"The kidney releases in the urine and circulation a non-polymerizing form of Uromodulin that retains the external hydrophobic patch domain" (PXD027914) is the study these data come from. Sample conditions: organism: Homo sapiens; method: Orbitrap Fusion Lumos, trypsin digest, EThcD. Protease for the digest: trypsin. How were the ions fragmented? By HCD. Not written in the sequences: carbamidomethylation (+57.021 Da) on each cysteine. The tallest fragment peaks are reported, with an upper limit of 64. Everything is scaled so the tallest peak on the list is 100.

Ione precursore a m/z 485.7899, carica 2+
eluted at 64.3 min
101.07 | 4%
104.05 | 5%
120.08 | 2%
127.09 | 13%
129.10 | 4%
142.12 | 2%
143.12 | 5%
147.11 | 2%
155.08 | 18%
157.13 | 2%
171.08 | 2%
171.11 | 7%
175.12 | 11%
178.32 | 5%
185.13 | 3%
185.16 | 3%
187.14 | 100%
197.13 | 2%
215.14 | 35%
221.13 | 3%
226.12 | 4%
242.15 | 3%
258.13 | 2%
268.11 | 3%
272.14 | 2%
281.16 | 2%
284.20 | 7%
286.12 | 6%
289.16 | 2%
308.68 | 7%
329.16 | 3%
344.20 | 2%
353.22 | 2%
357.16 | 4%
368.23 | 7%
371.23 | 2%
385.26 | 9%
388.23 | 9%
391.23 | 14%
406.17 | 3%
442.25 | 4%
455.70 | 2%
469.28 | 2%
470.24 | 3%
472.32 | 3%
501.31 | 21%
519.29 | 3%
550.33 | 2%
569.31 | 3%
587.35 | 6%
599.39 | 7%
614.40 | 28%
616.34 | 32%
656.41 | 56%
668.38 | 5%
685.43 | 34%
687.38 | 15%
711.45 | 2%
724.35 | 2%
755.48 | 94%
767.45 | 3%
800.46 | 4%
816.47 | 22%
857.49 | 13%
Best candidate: IGIAPGAPFK [99%]
Modified residues: none
Molecular formula: C47H75N11O11
Error: +0.5 ppm
Backbone bonds with an ion: 7 of 9
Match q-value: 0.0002
Measured neutral mass: 969.565 Da
Marked peaks: 120.08 immonium F; 129.10 y1-H2O; 143.12 a2; 147.11 y1; 171.11 b2; 284.20 b3; 308.68 y6 2+; 391.23 y3; 519.29 y5; 616.34 y6; 687.38 y7; 800.46 y8; 857.49 y9
Further peaks fit a co-eluting peptide: GPMALLVNR, charge 2, m/z 485.78; its peaks: 155.08 b2; 175.12 y1; 286.12 b3; 289.16 y2; 357.16 b4; 388.23 y3; 470.24 b5; 501.31 y4; 614.40 y5; 685.43 y6; 816.47 y7